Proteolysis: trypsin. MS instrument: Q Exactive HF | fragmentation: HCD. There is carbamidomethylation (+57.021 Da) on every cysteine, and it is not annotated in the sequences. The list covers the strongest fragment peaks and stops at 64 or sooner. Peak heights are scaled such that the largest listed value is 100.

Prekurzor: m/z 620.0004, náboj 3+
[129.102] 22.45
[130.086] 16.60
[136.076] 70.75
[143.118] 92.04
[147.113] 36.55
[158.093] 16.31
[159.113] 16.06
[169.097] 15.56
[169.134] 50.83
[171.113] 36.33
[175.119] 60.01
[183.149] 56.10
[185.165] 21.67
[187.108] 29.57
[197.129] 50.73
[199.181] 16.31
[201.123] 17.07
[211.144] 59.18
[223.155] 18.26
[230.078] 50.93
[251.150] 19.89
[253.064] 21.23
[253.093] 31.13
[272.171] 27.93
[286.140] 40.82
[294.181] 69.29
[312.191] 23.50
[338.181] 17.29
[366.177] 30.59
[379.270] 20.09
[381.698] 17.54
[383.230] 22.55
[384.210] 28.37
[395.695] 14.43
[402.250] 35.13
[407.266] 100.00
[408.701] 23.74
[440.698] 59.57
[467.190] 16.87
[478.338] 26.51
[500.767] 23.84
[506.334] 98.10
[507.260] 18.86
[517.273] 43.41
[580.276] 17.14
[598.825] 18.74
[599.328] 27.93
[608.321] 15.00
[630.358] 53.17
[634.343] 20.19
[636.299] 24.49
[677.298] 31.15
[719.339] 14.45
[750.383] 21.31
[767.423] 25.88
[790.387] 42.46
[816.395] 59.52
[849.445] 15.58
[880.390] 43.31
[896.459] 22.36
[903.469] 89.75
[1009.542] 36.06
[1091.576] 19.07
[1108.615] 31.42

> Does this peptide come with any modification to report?
Yes; deamidation on N13.

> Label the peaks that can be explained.
y1 175.119; y3 402.250; y4 517.273; y5 630.358; y6 767.423; y6(2+) 384.210; y7 896.459; y8 1009.542; y9 1108.615; b2 171.113; b3 286.140; b7 750.383; b8 849.445; b10 1091.576; y1-NH3 158.093; a2 143.118; int. DHL 366.177; int. DVDH 467.190

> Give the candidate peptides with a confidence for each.
GLDVDHLVIEHIN(deam)VQR [95%]

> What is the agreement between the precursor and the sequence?
Theoretical m/z = 619.9988, thus error = +2.6 ppm.